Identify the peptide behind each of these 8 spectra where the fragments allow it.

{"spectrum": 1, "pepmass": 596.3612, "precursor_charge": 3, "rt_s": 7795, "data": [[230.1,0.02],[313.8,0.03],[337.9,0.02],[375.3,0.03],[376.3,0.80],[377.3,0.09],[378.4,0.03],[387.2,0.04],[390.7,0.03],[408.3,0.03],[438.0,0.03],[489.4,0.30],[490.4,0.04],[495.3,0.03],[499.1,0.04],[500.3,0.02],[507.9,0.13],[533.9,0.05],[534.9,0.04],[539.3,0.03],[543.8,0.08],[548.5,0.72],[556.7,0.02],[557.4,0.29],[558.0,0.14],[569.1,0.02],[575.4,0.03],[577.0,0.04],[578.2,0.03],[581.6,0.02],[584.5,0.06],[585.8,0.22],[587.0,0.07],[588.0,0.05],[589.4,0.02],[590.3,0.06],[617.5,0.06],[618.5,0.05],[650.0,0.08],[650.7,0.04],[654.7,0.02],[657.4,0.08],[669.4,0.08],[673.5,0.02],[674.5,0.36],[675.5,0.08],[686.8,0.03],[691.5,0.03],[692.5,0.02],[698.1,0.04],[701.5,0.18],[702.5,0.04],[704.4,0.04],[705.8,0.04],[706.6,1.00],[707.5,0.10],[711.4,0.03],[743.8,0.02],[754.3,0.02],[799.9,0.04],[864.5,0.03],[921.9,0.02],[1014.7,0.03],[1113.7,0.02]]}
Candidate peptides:
1) [+229.1629]-LSASLPDTVGQLK[+229.1629] | 0.99
Mods: a TMT 6/10/11-plex tag on the N-terminus and a TMT 6/10/11-plex tag on K13
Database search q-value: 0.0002
From protein: Ubiquitin domain-containing protein 1 (UBTD1, Q9HAC8)
Peak assignments: 376.3 y1, 489.4 y2, 617.5 y3, 674.5 y4, 438.0 y6 2+, 495.3 y7 2+, 543.8 y8 2+, 701.5 b5, 1014.7 b8, 507.9 b8 2+, 1113.7 b9, 557.4 b9 2+, 585.8 b10 2+, 706.6 b12 2+, 657.4 y4-NH3, 548.5 b9-H2O 2+, 377.3 y1 iso1, 490.4 y2 iso1, 675.5 y4 iso1, 702.5 b5 iso1

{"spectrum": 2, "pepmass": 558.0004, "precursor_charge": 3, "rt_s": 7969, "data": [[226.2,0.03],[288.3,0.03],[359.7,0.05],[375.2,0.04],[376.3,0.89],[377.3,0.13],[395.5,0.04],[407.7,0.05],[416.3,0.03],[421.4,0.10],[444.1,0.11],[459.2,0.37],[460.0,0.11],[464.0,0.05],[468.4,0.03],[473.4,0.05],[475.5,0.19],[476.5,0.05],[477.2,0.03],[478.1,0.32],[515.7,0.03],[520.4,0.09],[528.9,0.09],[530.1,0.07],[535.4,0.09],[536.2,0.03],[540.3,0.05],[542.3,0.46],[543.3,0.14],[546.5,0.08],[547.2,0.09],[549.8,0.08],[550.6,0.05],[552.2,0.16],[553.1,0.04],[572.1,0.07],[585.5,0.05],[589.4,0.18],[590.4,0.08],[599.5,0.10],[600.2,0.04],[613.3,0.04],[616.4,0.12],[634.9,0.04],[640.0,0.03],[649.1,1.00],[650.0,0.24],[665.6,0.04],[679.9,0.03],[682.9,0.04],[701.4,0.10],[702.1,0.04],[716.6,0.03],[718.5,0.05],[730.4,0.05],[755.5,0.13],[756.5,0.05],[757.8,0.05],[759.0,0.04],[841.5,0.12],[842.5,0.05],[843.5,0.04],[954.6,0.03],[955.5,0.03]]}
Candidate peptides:
1) [+229.1629]-LC[+57.0215]LPQIENVK[+229.1629] | 0.99
Mods: a TMT 6/10/11-plex tag on the N-terminus, carbamidomethylation on C2 and a TMT 6/10/11-plex tag on K10
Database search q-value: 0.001
From protein: Tumor necrosis factor receptor superfamily member 1A (TNFRSF1A, P19438)
Peak assignments: 376.3 y1, 475.5 y2, 589.4 y3, 718.5 y4, 359.7 y4 2+, 416.3 y5 2+, 528.9 y7 2+, 585.5 y8 2+, 665.6 y9 2+, 616.4 b3, 841.5 b5, 421.4 b5 2+, 954.6 b6, 478.1 b6 2+, 542.3 b7 2+, 599.5 b8 2+, 649.1 b9 2+, 701.4 y4-NH3, 552.2 prec-H2O 3+, 377.3 y1 iso1, 476.5 y2 iso1, 590.4 y3 iso1, 842.5 b5 iso1

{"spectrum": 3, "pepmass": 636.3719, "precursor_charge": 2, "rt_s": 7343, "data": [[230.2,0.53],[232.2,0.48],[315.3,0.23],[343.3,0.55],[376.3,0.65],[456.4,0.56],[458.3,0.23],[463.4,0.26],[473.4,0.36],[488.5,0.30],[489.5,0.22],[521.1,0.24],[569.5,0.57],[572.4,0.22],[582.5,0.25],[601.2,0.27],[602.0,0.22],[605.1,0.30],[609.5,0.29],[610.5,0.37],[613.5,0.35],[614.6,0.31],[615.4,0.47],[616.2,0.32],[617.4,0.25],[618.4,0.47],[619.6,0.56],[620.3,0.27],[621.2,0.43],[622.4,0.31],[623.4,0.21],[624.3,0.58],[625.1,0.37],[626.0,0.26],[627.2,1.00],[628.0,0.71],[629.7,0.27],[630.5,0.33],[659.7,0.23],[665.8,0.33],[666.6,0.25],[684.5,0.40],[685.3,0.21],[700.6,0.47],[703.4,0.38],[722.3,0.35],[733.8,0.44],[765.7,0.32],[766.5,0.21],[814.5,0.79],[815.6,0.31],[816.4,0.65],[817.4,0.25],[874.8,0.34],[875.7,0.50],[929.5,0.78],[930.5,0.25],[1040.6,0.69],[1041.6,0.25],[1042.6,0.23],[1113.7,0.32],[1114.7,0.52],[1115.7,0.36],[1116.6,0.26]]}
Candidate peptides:
1) [+229.1629]-LILMNPEGR | 0.99
Mods: a TMT 6/10/11-plex tag on the N-terminus
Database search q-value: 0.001
From protein: Receptor-type tyrosine-protein phosphatase mu (PTPRM, P28827)
Peak assignments: 232.2 y2, 458.3 y4, 572.4 y5, 703.4 y6, 816.4 y7, 929.5 y8, 343.3 b1, 456.4 b2, 569.5 b3, 700.6 b4, 814.5 b5, 1040.6 b7, 315.3 a1, 627.2 prec-H2O 2+, 815.6 b5 iso1, 817.4 y7 iso1, 930.5 y8 iso1, 1041.6 b7 iso1

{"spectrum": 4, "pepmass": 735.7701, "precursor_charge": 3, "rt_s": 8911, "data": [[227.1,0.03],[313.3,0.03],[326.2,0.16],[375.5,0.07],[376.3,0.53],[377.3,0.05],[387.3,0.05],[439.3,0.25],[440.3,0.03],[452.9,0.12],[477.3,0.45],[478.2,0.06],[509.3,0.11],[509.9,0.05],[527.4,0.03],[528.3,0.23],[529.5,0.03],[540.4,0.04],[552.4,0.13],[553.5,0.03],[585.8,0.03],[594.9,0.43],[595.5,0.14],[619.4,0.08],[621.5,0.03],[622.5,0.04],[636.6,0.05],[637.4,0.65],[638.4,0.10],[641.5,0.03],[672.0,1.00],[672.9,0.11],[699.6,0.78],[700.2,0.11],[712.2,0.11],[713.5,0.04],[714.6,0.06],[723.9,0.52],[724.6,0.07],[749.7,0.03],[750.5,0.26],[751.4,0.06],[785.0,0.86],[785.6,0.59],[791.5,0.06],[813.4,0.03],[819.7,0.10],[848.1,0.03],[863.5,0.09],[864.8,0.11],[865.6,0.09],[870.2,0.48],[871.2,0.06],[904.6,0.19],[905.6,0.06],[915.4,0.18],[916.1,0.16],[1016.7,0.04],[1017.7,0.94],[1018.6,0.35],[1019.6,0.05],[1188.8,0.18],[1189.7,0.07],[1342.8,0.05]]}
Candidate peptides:
1) [+229.1629]-EFITALIPEVILC[+57.0215]TK[+229.1629] | 0.99
Mods: a TMT 6/10/11-plex tag on the N-terminus, carbamidomethylation on C13 and a TMT 6/10/11-plex tag on K15
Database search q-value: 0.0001
From protein: RRP12-like protein (RRP12, Q5JTH9)
Peak assignments: 376.3 y1, 477.3 y2, 637.4 y3, 750.5 y4, 863.5 y5, 1188.8 y8, 594.9 y8 2+, 619.4 b3, 791.5 b5, 904.6 b6, 452.9 b6 2+, 1017.7 b7, 509.3 b7 2+, 622.5 b9 2+, 1342.8 b10, 672.0 b10 2+, 785.0 b12 2+, 864.8 b13 2+, 915.4 b14 2+ or y14-H2O 2+, 377.3 y1 iso1, 478.2 y2 iso1, 638.4 y3 iso1, 751.4 y4 iso1, 905.6 b6 iso1, 1018.6 b7 iso1, 1189.7 y8 iso1

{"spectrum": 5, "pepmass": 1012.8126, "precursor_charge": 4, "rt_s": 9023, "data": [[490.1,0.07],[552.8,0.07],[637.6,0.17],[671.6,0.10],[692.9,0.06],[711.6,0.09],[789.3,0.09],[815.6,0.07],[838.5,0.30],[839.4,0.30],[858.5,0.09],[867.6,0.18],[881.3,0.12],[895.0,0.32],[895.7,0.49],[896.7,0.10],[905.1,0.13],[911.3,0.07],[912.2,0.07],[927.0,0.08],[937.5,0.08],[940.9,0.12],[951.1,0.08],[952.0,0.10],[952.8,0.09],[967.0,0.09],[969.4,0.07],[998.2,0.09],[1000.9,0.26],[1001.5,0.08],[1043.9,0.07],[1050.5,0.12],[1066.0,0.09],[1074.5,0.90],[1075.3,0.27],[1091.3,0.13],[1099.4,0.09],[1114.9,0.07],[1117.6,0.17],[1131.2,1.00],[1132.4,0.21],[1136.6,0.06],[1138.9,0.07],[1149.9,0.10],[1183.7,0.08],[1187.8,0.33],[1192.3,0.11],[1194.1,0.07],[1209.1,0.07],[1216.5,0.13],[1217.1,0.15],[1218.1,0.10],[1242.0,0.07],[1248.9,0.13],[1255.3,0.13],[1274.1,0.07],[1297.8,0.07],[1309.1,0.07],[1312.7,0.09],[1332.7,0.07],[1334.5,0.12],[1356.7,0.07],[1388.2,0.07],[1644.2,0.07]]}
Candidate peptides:
1) [+229.1629]-TSLLDNMIGVGDMVLLEPLNEETFINNLK[+229.1629]K[+229.1629] | 0.60
Peak assignments: 1074.5 y5, 1187.8 y6, 1388.2 y20 2+, 1117.6 b8, 895.0 b15 2+, 1099.4 b8-H2O, 1312.7 b11-H2O, 838.5 b14 2+ or y10-H2O 2+, 952.0 b16 2+ or y12-H2O 2+

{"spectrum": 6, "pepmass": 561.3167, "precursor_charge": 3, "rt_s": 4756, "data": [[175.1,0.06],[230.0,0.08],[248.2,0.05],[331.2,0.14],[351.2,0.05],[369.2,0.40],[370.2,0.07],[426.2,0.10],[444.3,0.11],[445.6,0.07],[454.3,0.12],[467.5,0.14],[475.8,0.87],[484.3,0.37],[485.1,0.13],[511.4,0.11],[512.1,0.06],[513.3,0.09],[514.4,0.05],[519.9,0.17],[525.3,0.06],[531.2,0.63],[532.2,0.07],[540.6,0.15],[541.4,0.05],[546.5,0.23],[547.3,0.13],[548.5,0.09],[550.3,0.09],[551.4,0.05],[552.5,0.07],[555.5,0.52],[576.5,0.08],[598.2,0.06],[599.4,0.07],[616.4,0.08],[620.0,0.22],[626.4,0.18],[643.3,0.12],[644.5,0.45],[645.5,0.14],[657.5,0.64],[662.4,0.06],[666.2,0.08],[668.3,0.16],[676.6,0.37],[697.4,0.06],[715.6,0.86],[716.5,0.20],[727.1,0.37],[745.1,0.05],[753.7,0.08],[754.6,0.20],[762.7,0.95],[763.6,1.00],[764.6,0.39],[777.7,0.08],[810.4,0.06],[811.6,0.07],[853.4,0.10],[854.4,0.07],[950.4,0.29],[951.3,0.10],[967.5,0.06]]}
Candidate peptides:
1) [+229.1629]-TLSIAPGQC[+57.0215]RPPR | 0.99
Mods: a TMT 6/10/11-plex tag on the N-terminus and carbamidomethylation on C9
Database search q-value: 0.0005
From protein: Fibronectin type III domain-containing protein 3B (FNDC3B, Q53EP0)
Peak assignments: 175.1 y1, 369.2 y3, 525.3 y4, 967.5 y8, 484.3 y8 2+, 519.9 y9 2+, 576.5 y10 2+, 620.0 y11 2+, 676.6 y12 2+, 331.2 b1, 444.3 b2, 531.2 b3, 644.5 b4, 715.6 b5, 657.5 b10 2+, 754.6 b12 2+, 351.2 y3-H2O, 668.3 y5-NH3, 853.4 y7-NH3, 950.4 y8-NH3, 513.3 b3-H2O, 626.4 b4-H2O, 616.4 a4, 426.2 b2-H2O or b7-H2O 2+, 555.5 prec-H2O 3+, 370.2 y3 iso1, 532.2 b3 iso1, 645.5 b4 iso1, 716.5 b5 iso1, 854.4 y7-NH3 iso1, 951.3 y8-NH3 iso1

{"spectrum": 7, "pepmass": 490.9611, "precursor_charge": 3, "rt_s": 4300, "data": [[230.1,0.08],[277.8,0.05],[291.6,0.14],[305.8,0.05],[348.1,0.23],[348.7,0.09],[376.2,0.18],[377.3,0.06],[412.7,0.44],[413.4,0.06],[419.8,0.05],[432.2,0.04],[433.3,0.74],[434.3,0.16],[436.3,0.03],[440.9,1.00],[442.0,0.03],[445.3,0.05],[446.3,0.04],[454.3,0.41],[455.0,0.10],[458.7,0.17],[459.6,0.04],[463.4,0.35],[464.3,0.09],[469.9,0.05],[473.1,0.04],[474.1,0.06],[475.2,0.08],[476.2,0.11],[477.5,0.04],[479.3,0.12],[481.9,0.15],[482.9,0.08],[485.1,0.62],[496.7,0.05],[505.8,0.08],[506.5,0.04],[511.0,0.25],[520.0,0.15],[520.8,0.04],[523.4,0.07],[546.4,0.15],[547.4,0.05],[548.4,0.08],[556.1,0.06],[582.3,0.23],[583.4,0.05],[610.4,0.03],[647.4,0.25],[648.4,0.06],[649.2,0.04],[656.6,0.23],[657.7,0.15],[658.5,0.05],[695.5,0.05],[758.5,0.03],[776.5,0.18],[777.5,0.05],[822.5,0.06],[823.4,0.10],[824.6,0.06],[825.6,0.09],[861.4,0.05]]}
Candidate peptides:
1) [+229.1629]-TNHIETLGK[+229.1629] | 0.99
Mods: a TMT 6/10/11-plex tag on the N-terminus and a TMT 6/10/11-plex tag on K9
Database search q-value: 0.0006
From protein: General transcription factor 3C polypeptide 1 (GTF3C1, Q12789)
Peak assignments: 376.2 y1, 433.3 y2, 546.4 y3, 647.4 y4, 776.5 y5, 582.3 b3, 291.6 b3 2+, 695.5 b4, 348.1 b4 2+, 412.7 b5 2+, 463.4 b6 2+, 520.0 b7 2+, 548.4 b8 2+, 758.5 y5-H2O, 454.3 b6-H2O 2+, 511.0 b7-H2O 2+, 485.1 prec-H2O 3+, 377.3 y1 iso1, 434.3 y2 iso1, 547.4 y3 iso1, 583.4 b3 iso1, 648.4 y4 iso1, 777.5 y5 iso1

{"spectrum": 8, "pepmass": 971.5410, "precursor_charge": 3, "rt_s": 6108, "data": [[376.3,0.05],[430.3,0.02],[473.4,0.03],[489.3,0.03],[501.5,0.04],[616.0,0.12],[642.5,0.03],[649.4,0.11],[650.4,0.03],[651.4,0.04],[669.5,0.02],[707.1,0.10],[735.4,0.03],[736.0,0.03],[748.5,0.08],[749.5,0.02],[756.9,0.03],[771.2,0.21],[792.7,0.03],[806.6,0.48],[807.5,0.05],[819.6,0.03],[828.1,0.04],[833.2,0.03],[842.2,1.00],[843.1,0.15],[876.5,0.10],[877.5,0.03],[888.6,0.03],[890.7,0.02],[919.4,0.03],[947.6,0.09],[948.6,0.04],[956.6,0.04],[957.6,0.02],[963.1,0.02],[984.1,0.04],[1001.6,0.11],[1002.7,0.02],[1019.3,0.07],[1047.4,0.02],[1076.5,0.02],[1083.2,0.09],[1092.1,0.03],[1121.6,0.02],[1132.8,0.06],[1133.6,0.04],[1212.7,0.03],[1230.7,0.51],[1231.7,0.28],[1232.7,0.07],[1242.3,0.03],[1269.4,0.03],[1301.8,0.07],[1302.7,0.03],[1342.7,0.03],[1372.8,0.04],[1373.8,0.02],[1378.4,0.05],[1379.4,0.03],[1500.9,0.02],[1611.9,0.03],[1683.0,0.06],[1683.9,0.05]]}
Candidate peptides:
1) [+229.1629]-AETK[+229.1629]LPGQEGAAAPGEAGAVC[+57.0215]LK[+229.1629] | 0.99
Mods: a TMT 6/10/11-plex tag on the N-terminus, a TMT 6/10/11-plex tag on K4, carbamidomethylation on C21 and a TMT 6/10/11-plex tag on K23
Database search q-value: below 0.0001
From protein: G protein-regulated inducer of neurite outgrowth 1 (GPRIN1, Q7Z2K8)
Peak assignments: 376.3 y1, 489.3 y2, 649.4 y3, 748.5 y4, 819.6 y5, 876.5 y6, 947.6 y7, 1076.5 y8, 1230.7 y10, 616.0 y10 2+, 1301.8 y11, 651.4 y11 2+, 1372.8 y12, 1500.9 y14, 956.6 y18 2+, 1242.3 y21 2+, 430.3 b2, 888.6 b4, 1001.6 b5, 501.5 b5 2+, 707.1 b9 2+, 771.2 b11 2+, 1611.9 b12, 806.6 b12 2+, 1683.0 b13, 842.2 b13 2+, 890.7 b14 2+, 1019.3 b17 2+, 1083.2 b19 2+, 1132.8 b20 2+, 1269.4 b22 2+, 650.4 y3 iso1, 749.5 y4 iso1, 877.5 y6 iso1, 948.6 y7 iso1, 1002.7 b5 iso1, 1231.7 y10 iso1, 1302.7 y11 iso1, 1373.8 y12 iso1, 1683.9 b13 iso1

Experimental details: Organism of origin: Homo sapiens. The study used BioID2 proximity labeling in intact cells to find proteins that selectively interact with the GTP-bound (active) form of Gαi1. Biotinylated proteins from cells expressing BioID2-tagged Gαi1 constructs, including a constitutively active mutant, were compared by TMT 10-plex quantitative proteomics. All conditions are multiplexed in one pooled, fractionated sample. Digestion was done with trypsin. Acquired on Orbitrap Fusion with CID. Fragment tolerance: 0.5 m/z.